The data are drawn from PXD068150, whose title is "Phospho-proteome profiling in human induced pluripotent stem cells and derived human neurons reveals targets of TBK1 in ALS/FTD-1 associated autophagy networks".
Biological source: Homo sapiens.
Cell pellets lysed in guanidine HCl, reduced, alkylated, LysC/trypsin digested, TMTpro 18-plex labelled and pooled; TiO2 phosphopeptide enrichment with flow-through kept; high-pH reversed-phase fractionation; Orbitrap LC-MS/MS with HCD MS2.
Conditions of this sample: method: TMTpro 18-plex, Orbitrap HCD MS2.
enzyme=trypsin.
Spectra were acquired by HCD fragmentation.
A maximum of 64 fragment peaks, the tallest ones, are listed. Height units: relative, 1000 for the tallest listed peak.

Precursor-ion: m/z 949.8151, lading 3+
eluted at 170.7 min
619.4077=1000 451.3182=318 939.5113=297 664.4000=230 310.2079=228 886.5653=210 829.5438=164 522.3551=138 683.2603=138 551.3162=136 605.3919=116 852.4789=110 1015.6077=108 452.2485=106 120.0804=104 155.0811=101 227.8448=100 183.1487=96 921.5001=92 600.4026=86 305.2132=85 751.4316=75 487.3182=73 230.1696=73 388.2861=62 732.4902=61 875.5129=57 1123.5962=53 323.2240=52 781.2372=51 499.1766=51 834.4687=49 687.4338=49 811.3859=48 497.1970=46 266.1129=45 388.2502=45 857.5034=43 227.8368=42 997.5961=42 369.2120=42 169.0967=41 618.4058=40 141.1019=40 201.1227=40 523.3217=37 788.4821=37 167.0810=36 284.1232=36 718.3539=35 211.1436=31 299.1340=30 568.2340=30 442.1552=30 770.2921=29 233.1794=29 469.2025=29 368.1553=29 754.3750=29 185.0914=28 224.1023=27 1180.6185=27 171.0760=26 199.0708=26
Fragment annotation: y1 +K(tmtpro) = 451.32; y2 +A = 522.36; y3 +P = 619.41; y3 2+ = 310.21; y4 +L = 732.49; y5 +P = 829.54; y6 +G = 886.57; y7 +E = 1015.61; b1 +(tmtpro)-M(ox) = 452.25; b2 +V = 551.32; b3 +I = 664.40; b4 +S = 751.43; b5 +T = 852.48; b6 +S = 939.51; b8 +PS = 1123.60; b9 +G = 1180.62; y7-H2O = 997.60; b2-CH4SO = 487.32; b3-CH4SO = 600.40; b4-CH4SO = 687.43; b5-CH4SO = 788.48; b5-H2O = 834.47; b6-CH4SO = 875.51; b6-H2O = 921.50; a2 = 523.32; int(PA-CO) = 141.10; int(GP) = 155.08; int(SP-H2O) = 167.08; int(PA) = 169.10; int(PL-CO) = 183.15; int(SP) = 185.09; int(IS) = 201.12; int(PL) = 211.14; int(EGP-H2O) = 266.11; int(EGP) = 284.12; int(PSGG) = 299.13; cleaved tag = 305.21
Likeliest peptide: (tmtpro)-M(ox)VISTSPSGGS(ph)EADIEGPLPAK(tmtpro)
Probability correct: 98%
Modifications: a TMTpro tag on the N-terminus, oxidation on M1, phosphorylation on S11 and a TMTpro tag on K22 | Molecular formula: C107[13C]14H202N25[15N]4O44PS | Share of listed intensity explained: 76% | Order not fixed by the main ion series: P7-S8, G10-I15